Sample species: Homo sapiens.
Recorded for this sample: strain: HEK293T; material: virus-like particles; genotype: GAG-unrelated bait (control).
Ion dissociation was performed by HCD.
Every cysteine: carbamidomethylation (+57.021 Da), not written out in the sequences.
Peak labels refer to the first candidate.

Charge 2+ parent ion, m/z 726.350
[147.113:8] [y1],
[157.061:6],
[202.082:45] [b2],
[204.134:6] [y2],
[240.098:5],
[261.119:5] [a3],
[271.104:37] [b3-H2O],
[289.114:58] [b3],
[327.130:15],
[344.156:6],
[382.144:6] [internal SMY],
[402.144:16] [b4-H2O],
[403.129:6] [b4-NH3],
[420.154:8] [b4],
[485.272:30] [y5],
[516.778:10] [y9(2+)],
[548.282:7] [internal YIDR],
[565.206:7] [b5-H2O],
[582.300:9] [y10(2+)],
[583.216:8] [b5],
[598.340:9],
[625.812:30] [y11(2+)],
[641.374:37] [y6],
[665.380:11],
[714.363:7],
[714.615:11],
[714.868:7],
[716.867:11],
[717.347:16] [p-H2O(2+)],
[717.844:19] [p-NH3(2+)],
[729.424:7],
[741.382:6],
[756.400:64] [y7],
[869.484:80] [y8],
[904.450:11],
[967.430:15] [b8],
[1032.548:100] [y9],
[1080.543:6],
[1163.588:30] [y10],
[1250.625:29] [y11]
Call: SNSMYIDRPPSGK (near certain, 99%)
Mods: none
Elemental formula: C61H98N18O21S
Calculated mass: 1450.6875 Da
Protein: Lymphocyte cytosolic protein 2 (LCP2, Q13094)
Location: 169-181
Species: Homo sapiens
Observed mass: 1450.685 Da
Order not fixed by the main ion series: S1-N2, P9-S11